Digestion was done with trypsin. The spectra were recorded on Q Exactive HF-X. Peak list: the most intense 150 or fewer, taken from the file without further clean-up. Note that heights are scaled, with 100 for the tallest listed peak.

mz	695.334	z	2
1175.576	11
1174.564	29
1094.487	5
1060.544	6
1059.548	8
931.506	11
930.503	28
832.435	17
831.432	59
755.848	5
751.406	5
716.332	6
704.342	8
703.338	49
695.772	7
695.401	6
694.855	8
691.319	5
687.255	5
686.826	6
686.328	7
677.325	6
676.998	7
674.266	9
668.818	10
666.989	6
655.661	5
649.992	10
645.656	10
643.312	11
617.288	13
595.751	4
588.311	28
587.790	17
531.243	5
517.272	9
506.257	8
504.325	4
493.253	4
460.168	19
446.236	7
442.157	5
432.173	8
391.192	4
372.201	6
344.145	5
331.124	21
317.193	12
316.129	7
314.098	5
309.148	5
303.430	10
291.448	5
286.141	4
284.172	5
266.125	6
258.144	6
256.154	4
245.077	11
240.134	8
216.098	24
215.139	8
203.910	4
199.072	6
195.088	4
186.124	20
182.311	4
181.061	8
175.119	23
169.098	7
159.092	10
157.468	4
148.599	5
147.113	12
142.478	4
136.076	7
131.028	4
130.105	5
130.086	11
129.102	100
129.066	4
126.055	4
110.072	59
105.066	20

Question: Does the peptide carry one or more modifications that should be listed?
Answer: No.

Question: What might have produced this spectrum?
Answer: SQDEVKDAAEAAR, 0.99

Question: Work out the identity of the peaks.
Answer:
- y1 +R, 175.12
- y3 +AA, 317.19
- y4 +E, 446.24
- y5 +A, 517.27
- y6 +A, 588.31
- y7 +D, 703.34
- y8 +K, 831.43
- y9 +V, 930.50
- y10 +E, 1059.55
- y11 +D, 1174.56
- y11²⁺, 587.79
- b2 +SQ, 216.10
- b3 +D, 331.12
- b4 +E, 460.17
- b2-NH3, 199.07
- b3-NH3, 314.10
- b4-H2O, 442.16
- a4, 432.17
- p-H2O²⁺, 686.33
- internal DE, 245.08
- internal DEV, 344.15
- p-H2O²⁺ isotope, 686.83
- y7 isotope, 704.34
- y8 isotope, 832.44
- y9 isotope, 931.51
- y10 isotope, 1060.54
- y11 isotope, 1175.58

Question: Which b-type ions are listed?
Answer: b2, b3 and b4.

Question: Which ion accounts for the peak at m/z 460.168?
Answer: The ion b4 accounts for m/z 460.168: the first 4 residues (SQDE), charge 1+.

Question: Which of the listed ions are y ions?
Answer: y1, y3, y4, y5, y6, y7, y8, y9, y10 and y11.